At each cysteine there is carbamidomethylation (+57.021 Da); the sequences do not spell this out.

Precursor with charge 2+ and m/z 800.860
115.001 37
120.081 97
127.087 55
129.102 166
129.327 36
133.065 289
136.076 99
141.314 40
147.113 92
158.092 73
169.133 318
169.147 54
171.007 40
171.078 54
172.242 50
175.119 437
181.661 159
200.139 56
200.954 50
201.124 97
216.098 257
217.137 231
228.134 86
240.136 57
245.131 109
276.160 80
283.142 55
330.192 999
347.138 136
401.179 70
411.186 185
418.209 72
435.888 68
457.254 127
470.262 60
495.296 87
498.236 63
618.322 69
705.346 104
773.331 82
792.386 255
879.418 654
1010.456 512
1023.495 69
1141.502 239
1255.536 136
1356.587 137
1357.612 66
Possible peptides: {"LMTNMMSSSTVQDR": "99%"}
Theoretical neutral mass: 1599.7055 Da | Intensity explained: 51% | Backbone bonds with an ion: 10 of 13 | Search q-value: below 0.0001 | Organism: Mycobacterium tuberculosis | Observed mass: 1599.705 Da
Fragment matches: 879.42 is y(8), 1010.46 is y(9), 175.12 is y(1), 216.10 is int. TN, 792.39 is y(7), 1141.50 is y(10), 217.14 is a(2), 1356.59 is y(12), 347.14 is int. MTN, 1255.54 is y(11), 245.13 is b(2), 705.35 is y(6), 201.12 is int. TV, 228.13 is int. VQ, 158.09 is y(1)-NH3, 418.21 is y(3), 401.18 is y(3)-NH3, 618.32 is y(5), 200.14 is int. VQ-CO

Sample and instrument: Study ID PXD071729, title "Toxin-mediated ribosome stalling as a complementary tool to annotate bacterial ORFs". Derived from Mycobacterium tuberculosis H37Rv. Protease used: trypsin. Run on Orbitrap Eclipse.